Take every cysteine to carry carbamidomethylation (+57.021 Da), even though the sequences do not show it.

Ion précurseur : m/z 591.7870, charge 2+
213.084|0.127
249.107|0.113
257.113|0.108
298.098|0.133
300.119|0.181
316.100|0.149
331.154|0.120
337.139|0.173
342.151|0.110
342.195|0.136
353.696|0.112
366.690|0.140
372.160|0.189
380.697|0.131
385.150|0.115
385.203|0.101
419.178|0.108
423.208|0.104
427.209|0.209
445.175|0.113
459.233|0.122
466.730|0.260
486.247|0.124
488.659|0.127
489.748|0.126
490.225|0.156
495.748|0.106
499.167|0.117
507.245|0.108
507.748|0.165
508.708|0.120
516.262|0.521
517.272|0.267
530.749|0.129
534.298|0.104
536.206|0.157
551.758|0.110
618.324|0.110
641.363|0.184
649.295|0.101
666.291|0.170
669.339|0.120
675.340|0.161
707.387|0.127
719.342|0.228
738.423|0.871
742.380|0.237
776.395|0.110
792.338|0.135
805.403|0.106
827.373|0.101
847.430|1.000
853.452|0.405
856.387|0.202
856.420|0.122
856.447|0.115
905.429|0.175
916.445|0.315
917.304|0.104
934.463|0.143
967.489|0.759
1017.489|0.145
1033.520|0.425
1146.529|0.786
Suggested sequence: KLSGMTGTASTE 99%
PTMs: none; Theoretical neutral mass: 1181.5598 Da; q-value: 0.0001; Cleavage: one end was not made by the enzyme
Annotated peaks: 249.107: y2 | 618.324: b6 | 666.291: y7 | 675.340: b7 | 776.395: b8 | 847.430: b9 | 916.445: b10-H2O | 934.463: b10 | 1017.489: b11-H2O

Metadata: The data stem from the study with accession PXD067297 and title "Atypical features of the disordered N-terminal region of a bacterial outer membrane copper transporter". Species: Caulobacter vibrioides NA1000. Protein digestion was performed with trypsin. Analysis was carried out on timsTOF Pro.